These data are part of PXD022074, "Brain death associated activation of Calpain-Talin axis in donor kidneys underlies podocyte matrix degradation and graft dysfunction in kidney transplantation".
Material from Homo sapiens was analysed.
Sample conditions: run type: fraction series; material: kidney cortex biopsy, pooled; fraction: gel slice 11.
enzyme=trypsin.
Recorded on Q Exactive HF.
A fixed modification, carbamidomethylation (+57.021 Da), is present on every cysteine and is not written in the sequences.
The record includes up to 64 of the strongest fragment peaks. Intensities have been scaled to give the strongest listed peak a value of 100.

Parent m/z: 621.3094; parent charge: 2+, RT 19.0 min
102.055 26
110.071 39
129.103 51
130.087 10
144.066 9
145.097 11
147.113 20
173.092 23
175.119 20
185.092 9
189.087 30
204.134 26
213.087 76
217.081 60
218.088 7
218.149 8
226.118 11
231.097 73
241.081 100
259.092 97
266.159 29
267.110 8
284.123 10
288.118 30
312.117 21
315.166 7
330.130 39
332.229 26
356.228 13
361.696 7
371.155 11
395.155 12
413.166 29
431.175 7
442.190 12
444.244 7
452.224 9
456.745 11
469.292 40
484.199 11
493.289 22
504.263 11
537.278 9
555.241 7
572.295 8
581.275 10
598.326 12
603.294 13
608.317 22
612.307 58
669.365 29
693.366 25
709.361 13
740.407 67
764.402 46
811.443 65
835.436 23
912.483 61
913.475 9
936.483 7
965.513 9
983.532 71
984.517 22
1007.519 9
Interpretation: [Acetyl]-SEATAAAEHKGK
ID confidence: moderate
Precursor neutral mass: 1240.604 Da
Fragment ions: b2-H2O 241.081, b2 259.092, a2 231.097, y10 983.532, y7 740.407, y8 811.443, y9 912.483, p-H2O(2+) 612.307, y1-H2O 129.103, y4 469.292, b3 330.130, H immonium 110.071, b4-H2O 413.166, y6 669.365, int HK 266.159, y2 204.134, a1 102.055, y3 332.229, int AT 173.092, b3-H2O 312.117, y1 147.113, y5 598.326, y9(2+) 456.745, int AT-CO 145.097, b5-H2O 484.199, y1-NH3 130.087, y10-H2O 965.513, int EHKG 452.224, int EH 267.110, b6-H2O 555.241, int ATAA 315.166, y7-H2O(2+) 361.696, b4 431.175